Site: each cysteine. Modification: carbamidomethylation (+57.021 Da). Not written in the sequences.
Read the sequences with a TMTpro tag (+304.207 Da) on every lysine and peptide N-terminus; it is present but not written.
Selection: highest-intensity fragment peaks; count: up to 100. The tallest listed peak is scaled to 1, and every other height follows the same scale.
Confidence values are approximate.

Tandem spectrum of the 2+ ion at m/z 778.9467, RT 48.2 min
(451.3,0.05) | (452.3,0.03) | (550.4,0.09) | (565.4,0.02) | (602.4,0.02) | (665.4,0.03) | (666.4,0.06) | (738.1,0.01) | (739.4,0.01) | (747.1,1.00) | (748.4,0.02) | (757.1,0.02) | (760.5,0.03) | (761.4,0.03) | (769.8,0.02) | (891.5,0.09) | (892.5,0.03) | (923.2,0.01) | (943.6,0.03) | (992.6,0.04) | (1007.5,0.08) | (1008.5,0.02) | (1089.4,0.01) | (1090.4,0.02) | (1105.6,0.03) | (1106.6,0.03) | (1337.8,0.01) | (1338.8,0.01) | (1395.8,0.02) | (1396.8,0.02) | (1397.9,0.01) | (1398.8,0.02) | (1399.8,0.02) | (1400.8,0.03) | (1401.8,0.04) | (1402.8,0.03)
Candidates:
1. M[+15.9949]ITPEDVK (near certain)
Elemental formula: C56[13C]14H119N11[15N]4O21S
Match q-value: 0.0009
Source protein: Recoverin (RCVRN, P35243)
Location: 132-139
Species: Homo sapiens
Precursor neutral mass: 1555.879 Da
Order not fixed by the main ion series: P4-E5
Fragment matches:
451.3	y1 +K
550.4	y2 +V
665.4	y3 +D
891.5	y5 +PE
992.6	y6 +T
1105.6	y7 +I
452.3	b1 +M[+15.9949]
565.4	b2 +I
666.4	b3 +T
892.5	b5 +PE
1007.5	b6 +D
1106.6	b7 +V
1008.5	b6 M+1

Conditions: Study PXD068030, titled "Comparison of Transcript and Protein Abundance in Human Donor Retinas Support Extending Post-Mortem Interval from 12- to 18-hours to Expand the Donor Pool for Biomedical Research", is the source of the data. Organism: Homo sapiens. Sample details: material: retina (macular punch inferior to fovea); mixed in multiplex: post-mortem interval 12 h and 18 h, 7 donors; fraction: high pH fraction 27% acetonitrile. For digestion, trypsin was used. The measurements used Orbitrap Eclipse as the mass spectrometer and CID for fragmentation. The fragment scans are low resolution (about ±0.5 m/z).